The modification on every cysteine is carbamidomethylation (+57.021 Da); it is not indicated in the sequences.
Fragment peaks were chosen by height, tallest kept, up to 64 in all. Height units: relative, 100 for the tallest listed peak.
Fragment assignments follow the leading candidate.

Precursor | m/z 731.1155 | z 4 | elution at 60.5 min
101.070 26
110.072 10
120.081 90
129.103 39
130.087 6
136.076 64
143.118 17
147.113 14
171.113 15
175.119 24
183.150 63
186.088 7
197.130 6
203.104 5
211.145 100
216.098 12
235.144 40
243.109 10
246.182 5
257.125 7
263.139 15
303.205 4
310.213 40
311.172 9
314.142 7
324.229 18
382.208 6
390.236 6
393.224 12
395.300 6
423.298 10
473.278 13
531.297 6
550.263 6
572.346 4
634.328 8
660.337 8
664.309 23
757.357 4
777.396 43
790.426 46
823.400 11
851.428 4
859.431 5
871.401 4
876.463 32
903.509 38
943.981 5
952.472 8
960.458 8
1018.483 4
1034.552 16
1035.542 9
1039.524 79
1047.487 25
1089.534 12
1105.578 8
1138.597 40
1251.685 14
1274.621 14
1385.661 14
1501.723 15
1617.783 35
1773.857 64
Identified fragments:
175.119	y1
531.297	y4
660.337	y5
823.400	y6
960.458	y7
1047.487	y8
1274.621	y10
1617.783	y13
1773.857	y15
943.981	y16^2
171.113	b2
1385.661	y11-NH3
757.357	y12-NH3^2
871.401	b9-NH3
1501.723	b15-H2O
143.118	a2
101.070	immonium Q
110.072	immonium H
120.081	immonium F
136.076	immonium Y
Likeliest peptide: GLNQGEFAAFLGVSQQNLSHYENNKR
Posterior probability: 90%
Molecular formula: C127H193N39O41
Calculated mass: 2920.4216 Da
Intensity explained: 35%
Bond coverage: 11 of 25
From protein: Peptidase S24-like protein (TPHV1_30110, A0A0B7GZ27)
Location: 14-39
Likely interfering peptide: IPLVYVLNCSGVK (2+, m/z 731.41): y1 147.113, b2 211.145, y2 246.182, b3 324.229, y4 390.236, b4 423.298, y5 550.263, y6 664.309, y8 876.463, y9 1039.524

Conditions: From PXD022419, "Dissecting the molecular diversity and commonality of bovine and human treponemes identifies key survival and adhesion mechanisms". enzyme=trypsin. Tandem mass spectra were obtained on Q Exactive.